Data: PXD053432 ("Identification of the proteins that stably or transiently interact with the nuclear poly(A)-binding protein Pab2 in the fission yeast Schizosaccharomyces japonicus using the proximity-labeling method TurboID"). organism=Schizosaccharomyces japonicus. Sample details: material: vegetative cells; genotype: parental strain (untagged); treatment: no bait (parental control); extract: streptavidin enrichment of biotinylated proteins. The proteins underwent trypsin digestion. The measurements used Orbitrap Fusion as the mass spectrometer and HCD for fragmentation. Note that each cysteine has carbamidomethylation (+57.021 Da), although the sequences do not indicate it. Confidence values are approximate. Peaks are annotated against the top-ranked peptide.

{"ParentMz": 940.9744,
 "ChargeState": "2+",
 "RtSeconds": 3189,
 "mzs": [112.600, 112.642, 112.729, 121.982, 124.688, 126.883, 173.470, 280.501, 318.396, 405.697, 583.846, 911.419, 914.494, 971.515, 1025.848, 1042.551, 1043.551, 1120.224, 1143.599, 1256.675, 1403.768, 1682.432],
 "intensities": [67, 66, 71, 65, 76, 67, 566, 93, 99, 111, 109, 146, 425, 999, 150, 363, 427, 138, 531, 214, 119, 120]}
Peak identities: 914.494 y8 | 971.515 y9 +G | 1042.551 y10 +A | 1143.599 y11 +T | 1256.675 y12 +L | 1043.551 y10 iso1
Best candidate: ANYEFLTAGPESAIELR
Reliability: probable
Calculated monoisotopic mass: 1879.9316 Da; Mass error: +1.4 ppm; Intensity explained: 59%; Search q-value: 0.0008; Protein: asparagine--tRNA ligase (nrs1, B6K2Q1); Position in protein: 185-201; Order not shown by the fragments: A1-F5, P10-R17